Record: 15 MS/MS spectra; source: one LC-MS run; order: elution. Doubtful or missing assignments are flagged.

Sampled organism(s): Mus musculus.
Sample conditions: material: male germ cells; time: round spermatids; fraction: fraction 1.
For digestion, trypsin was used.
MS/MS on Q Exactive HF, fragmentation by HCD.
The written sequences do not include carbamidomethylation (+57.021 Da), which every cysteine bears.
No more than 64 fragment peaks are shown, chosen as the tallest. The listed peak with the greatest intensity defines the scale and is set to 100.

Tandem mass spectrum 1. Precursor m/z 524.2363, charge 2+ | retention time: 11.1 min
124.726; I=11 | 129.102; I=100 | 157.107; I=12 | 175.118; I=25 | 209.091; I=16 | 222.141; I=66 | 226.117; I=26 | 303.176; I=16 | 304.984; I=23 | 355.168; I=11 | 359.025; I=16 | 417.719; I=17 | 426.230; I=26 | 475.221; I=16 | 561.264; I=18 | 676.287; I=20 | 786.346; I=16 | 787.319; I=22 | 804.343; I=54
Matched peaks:
y1: 175.118
y2: 303.176
y4: 561.264
y5: 676.287
y6: 804.343
y1-18: 157.107
y6-17: 787.319
b2-18: 226.117
Suggested sequence: DKQDEEQR
Estimated probability: 95%
Next best: nothing close
Intensity explained: 38%
Observed mass: 1046.458 Da

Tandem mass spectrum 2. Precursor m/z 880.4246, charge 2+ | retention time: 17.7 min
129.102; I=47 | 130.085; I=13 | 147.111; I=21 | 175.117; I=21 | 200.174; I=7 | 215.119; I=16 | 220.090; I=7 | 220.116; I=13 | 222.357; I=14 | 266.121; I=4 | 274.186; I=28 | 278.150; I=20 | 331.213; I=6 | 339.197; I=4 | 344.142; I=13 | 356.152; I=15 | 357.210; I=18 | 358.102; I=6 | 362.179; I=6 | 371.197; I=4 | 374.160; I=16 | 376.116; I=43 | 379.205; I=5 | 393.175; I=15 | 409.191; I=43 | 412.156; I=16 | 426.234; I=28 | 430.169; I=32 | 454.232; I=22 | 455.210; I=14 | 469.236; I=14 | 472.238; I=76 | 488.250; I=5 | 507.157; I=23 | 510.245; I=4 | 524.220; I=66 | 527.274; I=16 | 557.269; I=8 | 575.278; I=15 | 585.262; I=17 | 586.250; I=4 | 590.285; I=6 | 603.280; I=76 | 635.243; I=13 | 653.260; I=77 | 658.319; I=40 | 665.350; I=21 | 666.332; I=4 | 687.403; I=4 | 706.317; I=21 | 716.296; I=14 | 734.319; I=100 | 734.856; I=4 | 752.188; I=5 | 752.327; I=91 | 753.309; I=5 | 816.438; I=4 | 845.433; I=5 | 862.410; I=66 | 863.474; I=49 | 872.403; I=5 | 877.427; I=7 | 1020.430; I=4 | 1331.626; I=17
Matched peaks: none
Suggested sequence: no confident match
Observed mass: 1758.835 Da

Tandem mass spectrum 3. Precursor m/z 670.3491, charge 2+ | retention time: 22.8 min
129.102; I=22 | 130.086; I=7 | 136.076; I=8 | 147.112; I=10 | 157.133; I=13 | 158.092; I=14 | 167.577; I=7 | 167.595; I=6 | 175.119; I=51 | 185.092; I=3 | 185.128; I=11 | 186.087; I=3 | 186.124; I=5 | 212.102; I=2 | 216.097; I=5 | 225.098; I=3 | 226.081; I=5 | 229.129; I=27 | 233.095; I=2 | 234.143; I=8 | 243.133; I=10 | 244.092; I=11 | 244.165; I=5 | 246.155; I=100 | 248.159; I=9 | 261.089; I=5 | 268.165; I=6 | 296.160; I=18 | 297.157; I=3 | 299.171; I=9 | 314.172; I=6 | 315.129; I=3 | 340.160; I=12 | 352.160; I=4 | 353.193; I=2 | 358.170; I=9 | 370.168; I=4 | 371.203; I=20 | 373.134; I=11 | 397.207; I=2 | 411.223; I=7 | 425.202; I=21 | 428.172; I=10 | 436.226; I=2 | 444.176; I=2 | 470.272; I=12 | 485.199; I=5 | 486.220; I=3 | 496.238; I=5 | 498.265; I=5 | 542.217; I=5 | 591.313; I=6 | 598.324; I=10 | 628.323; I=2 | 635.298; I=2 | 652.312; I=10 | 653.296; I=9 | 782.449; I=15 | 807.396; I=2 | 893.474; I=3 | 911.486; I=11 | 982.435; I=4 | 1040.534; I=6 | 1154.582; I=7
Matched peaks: none
Suggested sequence: not identified
Observed mass: 1338.684 Da

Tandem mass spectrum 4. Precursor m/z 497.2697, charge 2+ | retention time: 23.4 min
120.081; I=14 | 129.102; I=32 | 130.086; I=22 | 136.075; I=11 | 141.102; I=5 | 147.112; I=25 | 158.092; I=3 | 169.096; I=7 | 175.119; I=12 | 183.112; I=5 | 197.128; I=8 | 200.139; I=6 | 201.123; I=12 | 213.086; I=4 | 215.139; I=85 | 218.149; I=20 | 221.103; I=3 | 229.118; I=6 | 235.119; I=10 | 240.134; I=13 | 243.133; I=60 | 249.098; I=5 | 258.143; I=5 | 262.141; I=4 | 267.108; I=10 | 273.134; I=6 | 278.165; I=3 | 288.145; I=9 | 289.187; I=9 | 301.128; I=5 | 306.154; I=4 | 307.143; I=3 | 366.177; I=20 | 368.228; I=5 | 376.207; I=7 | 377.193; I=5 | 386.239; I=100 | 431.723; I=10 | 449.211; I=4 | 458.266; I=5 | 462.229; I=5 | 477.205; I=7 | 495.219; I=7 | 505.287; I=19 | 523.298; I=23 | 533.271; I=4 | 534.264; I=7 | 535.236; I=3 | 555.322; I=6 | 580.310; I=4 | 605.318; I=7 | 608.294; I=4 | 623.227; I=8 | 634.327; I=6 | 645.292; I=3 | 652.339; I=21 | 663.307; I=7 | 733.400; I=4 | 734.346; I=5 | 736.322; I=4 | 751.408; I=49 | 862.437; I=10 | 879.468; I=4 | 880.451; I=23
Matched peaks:
y1: 147.112
y2: 218.149
y6: 751.408
y6^2: 376.207
b5: 663.307
y1-18: 129.102
y1-17: 130.086
y2-18: 200.139
y2-17: 201.123
b5-18: 645.292
immonium Y: 136.075
Suggested sequence: KNQEYIAK
Estimated probability: 50%
Next best: nothing close
Observed mass: 992.525 Da

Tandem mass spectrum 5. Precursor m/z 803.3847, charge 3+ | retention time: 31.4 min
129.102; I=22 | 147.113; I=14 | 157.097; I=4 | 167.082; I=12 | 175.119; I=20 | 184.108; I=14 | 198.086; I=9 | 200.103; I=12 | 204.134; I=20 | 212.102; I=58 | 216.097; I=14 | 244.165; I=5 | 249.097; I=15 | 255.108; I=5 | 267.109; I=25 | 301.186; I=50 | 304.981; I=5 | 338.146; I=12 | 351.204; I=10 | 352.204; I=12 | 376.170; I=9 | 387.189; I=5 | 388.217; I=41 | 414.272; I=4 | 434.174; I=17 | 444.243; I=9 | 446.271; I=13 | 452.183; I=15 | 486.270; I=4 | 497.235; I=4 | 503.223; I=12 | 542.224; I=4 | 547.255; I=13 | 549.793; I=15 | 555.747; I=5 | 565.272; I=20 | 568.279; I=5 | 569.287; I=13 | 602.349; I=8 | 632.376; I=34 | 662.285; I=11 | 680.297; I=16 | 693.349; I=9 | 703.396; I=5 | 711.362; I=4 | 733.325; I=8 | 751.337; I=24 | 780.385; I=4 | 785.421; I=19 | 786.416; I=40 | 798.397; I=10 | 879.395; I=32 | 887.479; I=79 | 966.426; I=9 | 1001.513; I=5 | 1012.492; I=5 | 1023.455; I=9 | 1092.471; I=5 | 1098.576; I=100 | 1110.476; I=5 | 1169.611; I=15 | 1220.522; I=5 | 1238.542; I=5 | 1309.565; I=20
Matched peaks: none
Suggested sequence: unknown
Observed mass: 2407.132 Da

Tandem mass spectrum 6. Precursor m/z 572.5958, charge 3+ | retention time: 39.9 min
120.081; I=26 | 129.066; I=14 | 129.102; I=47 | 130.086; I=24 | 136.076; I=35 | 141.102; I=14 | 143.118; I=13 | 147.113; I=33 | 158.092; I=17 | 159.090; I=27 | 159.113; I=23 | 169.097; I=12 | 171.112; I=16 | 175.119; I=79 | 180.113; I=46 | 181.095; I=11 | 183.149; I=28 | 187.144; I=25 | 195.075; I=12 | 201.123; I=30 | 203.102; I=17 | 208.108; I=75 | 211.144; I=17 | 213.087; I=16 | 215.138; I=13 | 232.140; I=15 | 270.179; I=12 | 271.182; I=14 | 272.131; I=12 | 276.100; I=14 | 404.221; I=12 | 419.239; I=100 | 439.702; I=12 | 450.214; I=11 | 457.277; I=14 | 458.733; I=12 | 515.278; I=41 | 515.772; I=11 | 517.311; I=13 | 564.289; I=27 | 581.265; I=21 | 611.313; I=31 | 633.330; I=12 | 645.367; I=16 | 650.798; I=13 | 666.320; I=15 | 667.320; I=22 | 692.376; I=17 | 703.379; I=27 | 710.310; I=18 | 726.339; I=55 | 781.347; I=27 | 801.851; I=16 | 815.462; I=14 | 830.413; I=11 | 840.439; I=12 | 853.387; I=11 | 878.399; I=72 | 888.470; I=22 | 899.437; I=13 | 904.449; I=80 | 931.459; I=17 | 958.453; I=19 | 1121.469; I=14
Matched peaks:
y1: 175.119
y5: 692.376
y7: 904.449
y13^2: 801.851
b2: 171.112
y1-17: 158.092
a2: 143.118
immonium F: 120.081
Suggested sequence: LGNTECHPDQFLER
Estimated probability: 70%
Next best: nothing close
Observed mass: 1714.766 Da

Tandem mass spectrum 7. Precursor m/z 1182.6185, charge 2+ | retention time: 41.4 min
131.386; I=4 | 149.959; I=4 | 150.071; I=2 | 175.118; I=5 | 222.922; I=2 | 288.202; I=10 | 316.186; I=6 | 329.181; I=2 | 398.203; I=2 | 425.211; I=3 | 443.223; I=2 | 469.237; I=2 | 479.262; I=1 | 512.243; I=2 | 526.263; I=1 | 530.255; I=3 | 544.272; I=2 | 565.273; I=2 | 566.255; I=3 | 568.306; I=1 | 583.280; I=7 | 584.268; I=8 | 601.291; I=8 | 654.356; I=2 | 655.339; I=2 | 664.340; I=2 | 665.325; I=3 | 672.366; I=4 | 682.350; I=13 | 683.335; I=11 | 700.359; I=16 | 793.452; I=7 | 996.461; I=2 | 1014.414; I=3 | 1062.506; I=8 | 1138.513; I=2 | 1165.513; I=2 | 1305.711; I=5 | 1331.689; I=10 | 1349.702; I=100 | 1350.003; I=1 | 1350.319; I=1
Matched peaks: none
Suggested sequence: none found
Observed mass: 2363.222 Da

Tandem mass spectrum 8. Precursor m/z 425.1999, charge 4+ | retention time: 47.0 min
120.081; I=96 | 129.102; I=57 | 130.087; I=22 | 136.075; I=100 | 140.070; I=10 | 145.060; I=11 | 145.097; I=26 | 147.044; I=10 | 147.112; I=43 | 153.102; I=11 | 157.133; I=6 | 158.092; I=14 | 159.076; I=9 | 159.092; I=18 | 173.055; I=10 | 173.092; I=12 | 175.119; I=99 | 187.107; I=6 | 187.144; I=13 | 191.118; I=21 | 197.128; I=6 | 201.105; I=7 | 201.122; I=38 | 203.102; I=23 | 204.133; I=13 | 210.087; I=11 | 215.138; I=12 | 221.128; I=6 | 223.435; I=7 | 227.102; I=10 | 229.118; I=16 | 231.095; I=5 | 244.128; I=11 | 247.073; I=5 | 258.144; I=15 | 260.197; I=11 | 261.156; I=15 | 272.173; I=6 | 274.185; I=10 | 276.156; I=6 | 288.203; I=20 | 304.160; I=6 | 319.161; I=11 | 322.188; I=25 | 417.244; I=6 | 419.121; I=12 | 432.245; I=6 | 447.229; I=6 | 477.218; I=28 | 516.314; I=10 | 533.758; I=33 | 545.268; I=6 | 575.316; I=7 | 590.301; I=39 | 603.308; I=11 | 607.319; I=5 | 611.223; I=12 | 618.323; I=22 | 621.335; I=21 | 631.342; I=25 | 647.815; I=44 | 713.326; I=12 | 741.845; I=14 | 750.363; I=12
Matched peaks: none
Suggested sequence: unassigned
Observed mass: 1696.770 Da

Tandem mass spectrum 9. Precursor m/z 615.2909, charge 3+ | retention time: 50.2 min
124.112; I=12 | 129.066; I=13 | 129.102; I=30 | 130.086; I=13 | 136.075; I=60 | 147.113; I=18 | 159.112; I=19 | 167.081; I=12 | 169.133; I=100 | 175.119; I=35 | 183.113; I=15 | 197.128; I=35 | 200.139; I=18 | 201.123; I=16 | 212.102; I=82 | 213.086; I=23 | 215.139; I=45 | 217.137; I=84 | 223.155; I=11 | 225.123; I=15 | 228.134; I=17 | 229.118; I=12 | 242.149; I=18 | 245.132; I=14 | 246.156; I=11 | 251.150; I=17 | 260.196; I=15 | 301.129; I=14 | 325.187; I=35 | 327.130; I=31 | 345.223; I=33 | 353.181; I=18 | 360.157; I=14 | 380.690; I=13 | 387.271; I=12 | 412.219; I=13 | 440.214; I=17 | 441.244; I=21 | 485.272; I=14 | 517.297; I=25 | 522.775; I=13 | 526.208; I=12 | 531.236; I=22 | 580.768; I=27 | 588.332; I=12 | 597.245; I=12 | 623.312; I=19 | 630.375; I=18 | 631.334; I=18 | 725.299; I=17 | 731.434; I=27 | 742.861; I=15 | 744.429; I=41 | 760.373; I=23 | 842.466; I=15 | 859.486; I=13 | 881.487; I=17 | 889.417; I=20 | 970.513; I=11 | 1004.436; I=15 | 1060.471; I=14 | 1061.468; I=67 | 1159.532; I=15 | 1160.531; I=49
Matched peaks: none
Suggested sequence: unknown
Observed mass: 1842.851 Da
A peptide near this m/z would explain some peaks: HIDCAQVYQNEKEVGVALQEK (4+, m/z 615.30): y1 147.113, b2 251.150, y4 517.297, b4 526.208, y5 588.332, b5 597.245, b6 725.299, y7 744.429

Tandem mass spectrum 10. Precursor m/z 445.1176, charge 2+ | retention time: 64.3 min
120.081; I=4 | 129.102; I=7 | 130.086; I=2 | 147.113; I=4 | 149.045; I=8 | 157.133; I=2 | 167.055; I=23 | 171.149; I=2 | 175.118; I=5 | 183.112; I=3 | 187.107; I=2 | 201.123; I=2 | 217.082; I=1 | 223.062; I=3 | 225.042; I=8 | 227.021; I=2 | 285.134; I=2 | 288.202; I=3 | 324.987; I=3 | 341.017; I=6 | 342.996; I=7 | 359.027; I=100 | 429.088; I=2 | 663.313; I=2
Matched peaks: none
Suggested sequence: not identified
Observed mass: 888.221 Da

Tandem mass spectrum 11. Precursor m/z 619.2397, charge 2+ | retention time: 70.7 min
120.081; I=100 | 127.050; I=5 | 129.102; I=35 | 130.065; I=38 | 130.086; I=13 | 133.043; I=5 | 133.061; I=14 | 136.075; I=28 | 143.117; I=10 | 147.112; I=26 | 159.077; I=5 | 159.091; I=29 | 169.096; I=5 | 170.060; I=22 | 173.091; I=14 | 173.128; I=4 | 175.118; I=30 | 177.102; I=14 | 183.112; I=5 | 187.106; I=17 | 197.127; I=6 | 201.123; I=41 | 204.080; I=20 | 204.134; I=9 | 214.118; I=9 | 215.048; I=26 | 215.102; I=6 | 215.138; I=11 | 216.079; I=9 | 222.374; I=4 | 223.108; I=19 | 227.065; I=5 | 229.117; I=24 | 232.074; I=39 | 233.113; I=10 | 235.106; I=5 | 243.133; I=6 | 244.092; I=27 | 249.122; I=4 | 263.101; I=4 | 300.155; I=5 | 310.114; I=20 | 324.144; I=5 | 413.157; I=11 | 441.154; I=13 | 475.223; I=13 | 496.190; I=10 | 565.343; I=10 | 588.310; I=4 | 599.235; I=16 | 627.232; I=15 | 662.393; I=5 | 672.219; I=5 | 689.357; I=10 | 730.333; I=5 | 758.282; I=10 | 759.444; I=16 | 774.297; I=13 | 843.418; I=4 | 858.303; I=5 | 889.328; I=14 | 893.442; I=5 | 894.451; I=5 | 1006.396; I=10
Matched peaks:
y2: 233.113
y8: 1006.396
b2: 232.074
b6: 672.219
b7: 858.303
y2-18: 215.102
a2: 204.080
int(GDH): 310.114
int(MGDH): 441.154
int(GDHW): 496.190
immonium F: 120.081
immonium C(cam): 133.043
immonium W: 159.091
Suggested sequence: ACMGDHWFDV
Estimated probability: 65%
Next best: nothing close
Observed mass: 1236.465 Da

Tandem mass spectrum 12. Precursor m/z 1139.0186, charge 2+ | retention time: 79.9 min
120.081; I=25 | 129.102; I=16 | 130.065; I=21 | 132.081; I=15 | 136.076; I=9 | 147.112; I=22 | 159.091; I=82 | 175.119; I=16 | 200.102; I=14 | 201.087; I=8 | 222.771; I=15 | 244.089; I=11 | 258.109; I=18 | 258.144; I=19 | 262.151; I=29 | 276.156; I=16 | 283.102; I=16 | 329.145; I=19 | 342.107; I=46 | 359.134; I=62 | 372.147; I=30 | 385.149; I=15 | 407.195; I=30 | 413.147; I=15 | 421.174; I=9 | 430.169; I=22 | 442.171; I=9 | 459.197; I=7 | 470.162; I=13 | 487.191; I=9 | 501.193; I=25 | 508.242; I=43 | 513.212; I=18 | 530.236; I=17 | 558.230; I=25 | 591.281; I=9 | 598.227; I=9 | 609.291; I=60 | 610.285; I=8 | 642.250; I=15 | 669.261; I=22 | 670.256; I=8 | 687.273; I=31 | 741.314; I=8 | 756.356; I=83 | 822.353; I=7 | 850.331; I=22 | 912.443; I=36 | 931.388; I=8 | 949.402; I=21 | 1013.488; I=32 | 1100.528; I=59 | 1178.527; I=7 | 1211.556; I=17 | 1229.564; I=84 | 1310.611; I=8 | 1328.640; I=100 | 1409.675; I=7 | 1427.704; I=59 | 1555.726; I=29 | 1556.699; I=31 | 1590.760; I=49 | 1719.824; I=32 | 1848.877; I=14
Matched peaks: none
Suggested sequence: no peptide assigned
Observed mass: 2276.023 Da

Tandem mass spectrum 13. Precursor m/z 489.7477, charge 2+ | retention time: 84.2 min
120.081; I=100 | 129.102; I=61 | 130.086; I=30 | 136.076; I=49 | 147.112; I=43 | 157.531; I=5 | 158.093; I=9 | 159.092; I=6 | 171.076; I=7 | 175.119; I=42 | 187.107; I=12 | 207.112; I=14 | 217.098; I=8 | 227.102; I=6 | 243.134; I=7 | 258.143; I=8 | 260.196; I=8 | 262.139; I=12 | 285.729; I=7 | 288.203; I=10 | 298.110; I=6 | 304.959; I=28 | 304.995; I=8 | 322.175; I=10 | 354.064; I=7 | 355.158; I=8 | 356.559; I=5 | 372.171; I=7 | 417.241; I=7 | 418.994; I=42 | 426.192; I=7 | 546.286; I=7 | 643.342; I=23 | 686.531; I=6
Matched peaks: none
Suggested sequence: none found
Observed mass: 977.481 Da

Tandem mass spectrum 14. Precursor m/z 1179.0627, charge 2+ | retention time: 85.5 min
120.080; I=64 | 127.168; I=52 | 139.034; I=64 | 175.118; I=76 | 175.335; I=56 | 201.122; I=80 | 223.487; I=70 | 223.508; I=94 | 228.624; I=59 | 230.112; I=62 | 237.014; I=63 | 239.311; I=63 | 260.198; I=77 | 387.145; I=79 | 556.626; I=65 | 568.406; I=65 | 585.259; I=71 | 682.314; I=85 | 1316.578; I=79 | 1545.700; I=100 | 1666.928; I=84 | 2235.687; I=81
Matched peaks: none
Suggested sequence: no reliable match
Observed mass: 2356.111 Da

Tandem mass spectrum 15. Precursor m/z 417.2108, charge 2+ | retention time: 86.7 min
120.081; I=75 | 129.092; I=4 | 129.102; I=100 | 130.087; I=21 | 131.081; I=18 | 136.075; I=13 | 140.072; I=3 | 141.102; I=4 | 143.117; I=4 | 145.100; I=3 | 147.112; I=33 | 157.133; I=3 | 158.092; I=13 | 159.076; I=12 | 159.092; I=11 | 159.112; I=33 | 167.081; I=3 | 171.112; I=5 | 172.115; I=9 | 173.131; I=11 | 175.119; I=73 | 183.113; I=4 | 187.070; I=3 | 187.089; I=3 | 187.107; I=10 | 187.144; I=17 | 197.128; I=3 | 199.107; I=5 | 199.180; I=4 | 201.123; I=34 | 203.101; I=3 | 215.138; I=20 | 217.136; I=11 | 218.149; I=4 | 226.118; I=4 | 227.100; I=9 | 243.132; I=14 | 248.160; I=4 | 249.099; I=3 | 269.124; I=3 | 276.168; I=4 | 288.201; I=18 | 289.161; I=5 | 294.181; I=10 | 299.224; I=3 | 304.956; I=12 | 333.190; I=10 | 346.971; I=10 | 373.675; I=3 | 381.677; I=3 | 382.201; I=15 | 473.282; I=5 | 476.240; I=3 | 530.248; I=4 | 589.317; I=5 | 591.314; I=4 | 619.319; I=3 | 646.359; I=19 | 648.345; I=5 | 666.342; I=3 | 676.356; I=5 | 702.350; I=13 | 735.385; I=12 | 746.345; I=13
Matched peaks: none
Suggested sequence: unknown
Observed mass: 832.407 Da